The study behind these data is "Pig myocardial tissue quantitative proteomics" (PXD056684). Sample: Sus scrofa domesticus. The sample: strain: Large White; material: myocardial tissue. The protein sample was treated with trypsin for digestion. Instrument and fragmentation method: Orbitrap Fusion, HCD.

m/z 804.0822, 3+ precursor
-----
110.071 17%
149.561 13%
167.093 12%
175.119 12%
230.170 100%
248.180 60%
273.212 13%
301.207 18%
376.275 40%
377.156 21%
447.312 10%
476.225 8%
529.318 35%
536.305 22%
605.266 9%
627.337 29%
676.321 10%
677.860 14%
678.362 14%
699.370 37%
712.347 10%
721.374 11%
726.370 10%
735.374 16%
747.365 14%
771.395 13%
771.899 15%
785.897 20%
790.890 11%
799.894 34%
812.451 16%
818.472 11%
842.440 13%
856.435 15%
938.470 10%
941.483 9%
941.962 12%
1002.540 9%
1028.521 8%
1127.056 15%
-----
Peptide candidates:
  (tmt)-ALDSTTVAAH(cam)ESEIYC(cam)K(tmt) (0.90)
Mods: a TMT 6/10/11-plex tag on the N-terminus, carbamidomethylation on H10, carbamidomethylation on C16 and a TMT 6/10/11-plex tag on K17 | Chemical formula: C98[13C]8H170N24[15N]2O35S | Calculated monoisotopic mass: 2409.2252 Da | Observed mass: 2409.225 Da | Order taken from the database: L2-D3, S4-V7
Fragment annotation:
-----
110.071 17% "Imm-H"
149.561 13% "unassigned"
167.093 12% "unassigned"
175.119 12% "unassigned"
230.170 100% "whole tag"
248.180 60% "unassigned"
273.212 13% "a1"
301.207 18% "b1"
376.275 40% "y1"
377.156 21% "unassigned"
447.312 10% "unassigned"
476.225 8% "unassigned"
529.318 35% "b3"
536.305 22% "y2"
605.266 9% "unassigned"
627.337 29% "b10^2+"
676.321 10% "y8^2+"
677.860 14% "unassigned"
678.362 14% "unassigned"
699.370 37% "y3"
712.347 10% "unassigned"
721.374 11% "unassigned"
726.370 10% "b12-H2O^2+"
735.374 16% "b12^2+"
747.365 14% "y10^2+"
771.395 13% "unassigned"
771.899 15% "unassigned"
785.897 20% "unassigned"
790.890 11% "b13-H2O^2+"
799.894 34% "b13^2+"
812.451 16% "y4"
818.472 11% "unassigned"
842.440 13% "unassigned"
856.435 15% "b14^2+"
938.470 10% "unassigned"
941.483 9% "unassigned"
941.962 12% "unassigned"
1002.540 9% "unassigned"
1028.521 8% "y6"
1127.056 15% "unassigned"
-----